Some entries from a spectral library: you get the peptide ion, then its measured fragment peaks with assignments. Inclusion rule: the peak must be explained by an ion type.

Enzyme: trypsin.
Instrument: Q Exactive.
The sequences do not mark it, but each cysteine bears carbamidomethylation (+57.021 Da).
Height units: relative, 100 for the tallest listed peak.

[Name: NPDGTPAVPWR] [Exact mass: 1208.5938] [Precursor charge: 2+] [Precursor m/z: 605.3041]
169.097  9% internal PA; 175.118  10% y1; 184.107  4% a2; 185.092  3% internal PD-CO; 195.076  14% b2-NH3
212.103  8% b2; 213.086  4% internal PD; 270.108  8% internal PDG; 309.120  4% b3-H2O; 310.102  8% b3-NH3
363.207  8% y6++; 367.124  5% b4-NH3; 371.155  3% internal PDGT; 441.224  15% y3-NH3; 458.251  41% y3
468.170  4% b5-NH3; 557.313  5% y4; 628.359  5% y5; 725.406  100% y6; 826.453  4% y7
883.474  26% y8; 998.507  12% y9
Chance of being right: 99%

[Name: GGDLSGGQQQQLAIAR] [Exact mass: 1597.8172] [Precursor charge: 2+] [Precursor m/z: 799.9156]
175.119  20% y1; 201.121  12% internal LS; 230.077  29% b3; 246.156  54% y2; 359.239  20% y3
430.277  55% y4; 543.357  21% y5; 927.539  25% y8; 1169.643  65% y11; 1256.664  100% y12
Chance of being right: 99%

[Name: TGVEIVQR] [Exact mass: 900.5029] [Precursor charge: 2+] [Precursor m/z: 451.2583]
157.097  2% internal GV; 158.092  2% y1-NH3; 159.076  26% b2; 175.119  22% y1; 201.123  4% internal VE-CO
215.139  5% internal EI-CO; 228.134  2% internal VQ; 229.118  12% internal VE; 240.133  2% b3-H2O; 243.134  5% internal EI
258.145  13% b3; 286.150  10% y2-NH3; 303.177  11% y2; 385.220  3% y3-NH3; 402.246  27% y3
515.329  54% y4; 626.363  12% y5-H2O; 644.372  100% y5; 743.444  15% y6; 800.456  20% y7
Chance of being right: 99%